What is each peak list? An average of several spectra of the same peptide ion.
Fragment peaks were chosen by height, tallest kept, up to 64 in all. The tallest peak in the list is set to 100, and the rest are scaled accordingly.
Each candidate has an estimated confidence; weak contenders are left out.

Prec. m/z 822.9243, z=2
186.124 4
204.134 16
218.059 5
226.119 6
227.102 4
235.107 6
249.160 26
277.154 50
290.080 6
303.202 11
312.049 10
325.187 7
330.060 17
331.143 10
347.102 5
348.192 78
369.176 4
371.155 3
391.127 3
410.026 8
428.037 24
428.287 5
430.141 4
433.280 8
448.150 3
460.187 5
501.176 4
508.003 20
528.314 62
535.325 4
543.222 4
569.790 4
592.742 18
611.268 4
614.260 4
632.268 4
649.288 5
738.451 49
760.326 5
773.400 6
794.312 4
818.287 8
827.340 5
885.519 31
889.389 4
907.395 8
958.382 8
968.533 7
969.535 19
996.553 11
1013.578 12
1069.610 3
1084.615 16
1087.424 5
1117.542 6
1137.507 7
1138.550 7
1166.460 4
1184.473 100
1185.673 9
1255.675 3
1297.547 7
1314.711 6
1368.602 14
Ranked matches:
* IGC[Carbamidomethyl]ETAQFPLPQVGK	99%
Molecular formula: C73H117N19O22S
Calculated mass: 1643.8341 Da
Bonds covered: 9 of 14
Protein match: Glutamate--cysteine ligase (gshA, P0A6W9)
Position in protein: 393-407
Peak labels: 186.12 = y2-H2O, 204.13 = y2, 303.20 = y3, 325.19 = internal PQV, 331.14 = b3, 347.10 = internal GC[Carbamidomethyl]E, 391.13 = internal C[Carbamidomethyl]ET, 448.15 = internal GC[Carbamidomethyl]ET, 460.19 = b4, 528.31 = y5, 535.33 = internal PLPQV, 543.22 = b5-H2O, 614.26 = b6-H2O, 632.27 = b6, 738.45 = y7, 760.33 = b7, 885.52 = y8, 889.39 = b8-H2O, 907.40 = b8, 996.55 = y9-NH3, 1013.58 = y9, 1084.62 = y10, 1117.54 = b10, 1185.67 = y11, 1314.71 = y12

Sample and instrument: Sample: Escherichia coli. Acquired with HCD fragmentation.